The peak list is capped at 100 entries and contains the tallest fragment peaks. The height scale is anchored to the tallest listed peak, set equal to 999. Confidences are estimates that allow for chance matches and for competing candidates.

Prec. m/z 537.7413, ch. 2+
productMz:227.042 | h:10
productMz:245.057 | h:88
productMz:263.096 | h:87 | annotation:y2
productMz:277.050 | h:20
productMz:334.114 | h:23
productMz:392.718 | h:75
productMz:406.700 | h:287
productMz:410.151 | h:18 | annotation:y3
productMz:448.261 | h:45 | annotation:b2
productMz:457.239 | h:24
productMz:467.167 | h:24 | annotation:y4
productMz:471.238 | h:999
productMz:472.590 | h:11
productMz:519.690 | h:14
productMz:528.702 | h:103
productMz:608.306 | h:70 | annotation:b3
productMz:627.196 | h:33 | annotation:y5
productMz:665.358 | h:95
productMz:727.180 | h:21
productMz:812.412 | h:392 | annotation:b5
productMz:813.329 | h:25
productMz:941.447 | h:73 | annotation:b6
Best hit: [+229.1629]-AFC[+57.0215]GFED (prob. 99%)
Modifications: a TMT 6/10/11-plex tag on the N-terminus and carbamidomethylation on C3 | Formula: C45[13C]4H68N9[15N]O15S | Bonds covered: 5 of 6 | Protein's organism: Homo sapiens | Observed mass: 1073.468 Da | Cleavage: one end was not made by the enzyme

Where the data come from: This one is from Homo sapiens. Experimental condition: fraction: 18. Proteolytic enzyme: trypsin. Mass spectrometer: Orbitrap Fusion Lumos. Fragmentation method: CID.